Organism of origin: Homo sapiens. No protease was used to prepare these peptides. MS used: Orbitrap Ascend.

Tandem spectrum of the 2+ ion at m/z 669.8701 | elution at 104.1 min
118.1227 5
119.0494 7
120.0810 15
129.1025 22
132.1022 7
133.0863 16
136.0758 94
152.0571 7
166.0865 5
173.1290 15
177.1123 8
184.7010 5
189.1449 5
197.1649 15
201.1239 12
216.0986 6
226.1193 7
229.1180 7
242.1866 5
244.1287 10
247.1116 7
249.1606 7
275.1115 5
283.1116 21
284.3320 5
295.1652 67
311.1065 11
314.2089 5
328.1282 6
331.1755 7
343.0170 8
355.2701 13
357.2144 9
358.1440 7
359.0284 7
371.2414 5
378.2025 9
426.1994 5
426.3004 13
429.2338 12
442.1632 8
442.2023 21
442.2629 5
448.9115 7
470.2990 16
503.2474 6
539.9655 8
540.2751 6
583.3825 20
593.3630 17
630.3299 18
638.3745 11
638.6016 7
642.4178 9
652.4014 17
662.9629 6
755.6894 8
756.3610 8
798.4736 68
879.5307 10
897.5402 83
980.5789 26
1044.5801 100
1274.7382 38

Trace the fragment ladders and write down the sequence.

The precursor has m/z 669.8701 and charge 2+, which gives a neutral mass of 1337.726 Da.

y series from the C-terminal end, starting value H2O + H+ (19.018):
y1 132.1022: +113.0844 = L/I
y2 295.1652: +163.0630 = Y
y3 442.2023: +147.0371 = M(+15.99)
y ion 756.3610: +314.1587 = a gap that may be K + W (this step gives no order)
Remaining mass between the last y ion and MH+: 582.37 = a gap (residues unknown)

b series, read from the N-terminus, beginning at a proton (1.007):
b2 242.1866: +241.1793 = a gap that may be K + L/I (this step gives no order)
b3 355.2701: +113.0835 = L/I
b4 470.2990: +115.0289 = D
b5 583.3825: +113.0835 = L/I
b7 798.4736: +215.0911 = a gap that may be N + T, or Q + S (this step gives no order)
b8 897.5402: +99.0666 = V
b9 1044.5801: +147.0399 = M(+15.99)
Step from the last b ion to MH+ less water: 276.14 = a gap that may be L/I + Y (this step gives no order)

Together the steps give (241.1793 Da)LDL(215.0911 Da)VM(+15.99)YL, with each open stretch written as its mass. Leu and Ile weigh the same, so both are written L.

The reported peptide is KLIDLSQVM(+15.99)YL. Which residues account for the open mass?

- KL: calculated 241.179, observed 241.1793
- SQ: calculated 215.091, observed 215.0911
Peptide mass: 1337.726 Da (calculated).

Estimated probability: 0.99
Assigned peaks:
- y1, 132.1022
- immonium Y, 136.0758
- internal LS-CO, 173.1290
- internal LS, 201.1239
- internal SQ, 216.0986
- internal ID, 229.1180
- b2, 242.1866
- internal VM(+15.99), 247.1116
- internal M(+15.99)Y-CO, 283.1116
- y2, 295.1652
- internal M(+15.99)Y, 311.1065
- b3, 355.2701
- y3-CH4SO, 378.2025
- internal IDLS, 429.2338
- y3, 442.2023
- b4, 470.2990
- b5, 583.3825
- b6-H2O, 652.4014
- y6, 756.3610
- b7, 798.4736
- b8-H2O, 879.5307
- b8, 897.5402
- b9-CH4SO, 980.5789
- b9, 1044.5801